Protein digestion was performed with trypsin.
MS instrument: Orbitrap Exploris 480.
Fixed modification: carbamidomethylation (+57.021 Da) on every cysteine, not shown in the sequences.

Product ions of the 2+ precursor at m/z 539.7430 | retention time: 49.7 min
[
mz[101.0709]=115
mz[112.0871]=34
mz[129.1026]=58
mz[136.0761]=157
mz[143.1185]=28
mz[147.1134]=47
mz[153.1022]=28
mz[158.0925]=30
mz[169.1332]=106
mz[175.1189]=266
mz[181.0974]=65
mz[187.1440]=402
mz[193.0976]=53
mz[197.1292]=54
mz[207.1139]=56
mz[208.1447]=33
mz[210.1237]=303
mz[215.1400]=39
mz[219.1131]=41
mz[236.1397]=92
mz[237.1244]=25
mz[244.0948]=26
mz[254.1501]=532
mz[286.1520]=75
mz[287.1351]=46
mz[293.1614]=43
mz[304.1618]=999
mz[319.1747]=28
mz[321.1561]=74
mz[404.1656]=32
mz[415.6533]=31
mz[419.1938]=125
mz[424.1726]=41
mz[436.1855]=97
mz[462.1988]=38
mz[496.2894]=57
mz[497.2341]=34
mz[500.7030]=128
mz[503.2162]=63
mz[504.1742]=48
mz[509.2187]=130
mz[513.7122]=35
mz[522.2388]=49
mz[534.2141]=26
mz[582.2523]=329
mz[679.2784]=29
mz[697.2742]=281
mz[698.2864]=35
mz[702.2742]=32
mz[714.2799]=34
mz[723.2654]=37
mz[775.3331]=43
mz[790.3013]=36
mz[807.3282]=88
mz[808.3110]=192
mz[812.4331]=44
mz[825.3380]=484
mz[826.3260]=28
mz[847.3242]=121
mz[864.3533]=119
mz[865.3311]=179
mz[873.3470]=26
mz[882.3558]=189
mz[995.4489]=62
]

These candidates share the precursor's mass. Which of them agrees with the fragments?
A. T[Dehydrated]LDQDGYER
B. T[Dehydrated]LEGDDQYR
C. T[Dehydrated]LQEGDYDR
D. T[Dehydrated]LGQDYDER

D - T[Dehydrated]LGQDYDER. Matching the b and y ions to the spectrum gives 6 for A, 4 for B, 4 for C and 12 for D.

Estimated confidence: 90%
Annotated peaks: {"101.0709": "Imm-Q", "112.0871": "Imm-R-NH3", "136.0761": "Imm-Y", "158.0925": "y1-NH3", "169.1332": "a2", "175.1189": "y1", "197.1292": "b2", "236.1397": "b3-H2O", "244.0948": "QD internal", "254.1501": "b3", "286.1520": "y2-H2O", "287.1351": "y2-NH3", "304.1618": "y2", "404.1656": "y6-H2O^2", "419.1938": "y3", "497.2341": "b5", "582.2523": "y4", "679.2784": "y5-H2O", "697.2742": "y5", "775.3331": "b7", "807.3282": "y6-H2O", "808.3110": "y6-NH3", "825.3380": "y6", "864.3533": "y7-H2O", "865.3311": "y7-NH3", "882.3558": "y7", "995.4489": "y8"}